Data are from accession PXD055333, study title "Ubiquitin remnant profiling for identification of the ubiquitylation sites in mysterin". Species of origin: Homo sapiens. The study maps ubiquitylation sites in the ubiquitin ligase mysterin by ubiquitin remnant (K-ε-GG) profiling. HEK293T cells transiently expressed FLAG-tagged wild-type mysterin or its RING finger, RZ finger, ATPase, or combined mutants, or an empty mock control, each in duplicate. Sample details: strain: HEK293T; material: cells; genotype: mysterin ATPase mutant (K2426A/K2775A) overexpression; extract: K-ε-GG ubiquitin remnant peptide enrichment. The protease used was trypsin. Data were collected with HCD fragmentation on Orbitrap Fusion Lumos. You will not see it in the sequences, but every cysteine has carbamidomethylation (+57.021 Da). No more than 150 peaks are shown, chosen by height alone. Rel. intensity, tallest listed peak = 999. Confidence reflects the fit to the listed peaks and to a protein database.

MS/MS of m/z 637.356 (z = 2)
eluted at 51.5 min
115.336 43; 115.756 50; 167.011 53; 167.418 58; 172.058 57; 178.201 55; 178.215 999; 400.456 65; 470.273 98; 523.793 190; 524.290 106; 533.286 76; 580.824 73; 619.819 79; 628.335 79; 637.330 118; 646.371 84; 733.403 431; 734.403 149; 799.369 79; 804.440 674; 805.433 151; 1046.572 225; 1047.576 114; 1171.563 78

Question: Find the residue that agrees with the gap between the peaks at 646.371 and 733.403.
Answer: Observed 87.032, residue mass 87.032, matched to serine (S).

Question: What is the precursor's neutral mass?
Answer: Applying (m/z − 1.00728) × 2 yields 1272.697 Da.

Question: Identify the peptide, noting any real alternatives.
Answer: LNK(+114.04)ASINMLR [firm]

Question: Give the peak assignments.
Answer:
- 470.273: b3
- 523.793: y8^2+
- 524.290: y8^2+ M+1
- 533.286: y4
- 646.371: y5
- 733.403: y6
- 734.403: y6 M+1
- 804.440: y7
- 1046.572: y8
- 1047.576: y8 M+1

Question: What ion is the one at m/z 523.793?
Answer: m/z 523.793 is assigned as y8^2+, that is, the last 8 residues (KASINMLR), charge 2+.